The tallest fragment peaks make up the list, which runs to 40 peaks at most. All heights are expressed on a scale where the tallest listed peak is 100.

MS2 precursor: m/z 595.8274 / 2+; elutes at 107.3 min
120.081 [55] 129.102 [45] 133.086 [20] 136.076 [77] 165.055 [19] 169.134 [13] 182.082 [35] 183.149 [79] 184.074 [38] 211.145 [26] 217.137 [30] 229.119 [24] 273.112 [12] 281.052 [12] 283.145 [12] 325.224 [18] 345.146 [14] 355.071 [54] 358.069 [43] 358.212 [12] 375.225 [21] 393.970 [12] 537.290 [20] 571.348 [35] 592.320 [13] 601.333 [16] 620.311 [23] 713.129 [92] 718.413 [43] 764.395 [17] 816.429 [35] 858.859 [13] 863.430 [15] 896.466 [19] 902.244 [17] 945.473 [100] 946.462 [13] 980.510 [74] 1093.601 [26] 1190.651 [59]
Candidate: PLFDFPVKEV
Assignment confidence: 99%
Could also be: n/a
Modified residues: none
Elemental formula: C59H87N11O15
Theoretical neutral mass: 1189.6383 Da
Error: +1.6 ppm
Bonds covered: 7 of 9
Protein: DENN domain-containing protein 5A (DENND5A, Q6IQ26)
Residues: 280-289
Species: Homo sapiens
Residues the ladder does not order: P6-V7, K8-E9
Peak labels: 120.081 [imm(F)], 183.149 [a(2)], 211.145 [b(2)], 229.119 [y(2)-H2O], 325.224 [internal-PVK], 358.212 [b(3)], 375.225 [y(3)], 537.290 [b(9)++], 571.348 [y(5)], 620.311 [b(5)], 718.413 [y(6)], 816.429 [b(7)], 980.510 [y(8)], 1093.601 [y(9)], 1190.651 [prec]

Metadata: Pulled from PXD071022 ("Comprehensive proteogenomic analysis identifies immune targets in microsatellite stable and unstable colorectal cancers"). The sample originates from Homo sapiens. Conditions of this sample: material: primary tumor tissue (colon); clinical group: colorectal adenocarcinoma; extract: HLA class I peptides (W6/32 immunoprecipitation). The peptides were not produced by a protease digestion step. The measurements were made on Orbitrap Ascend.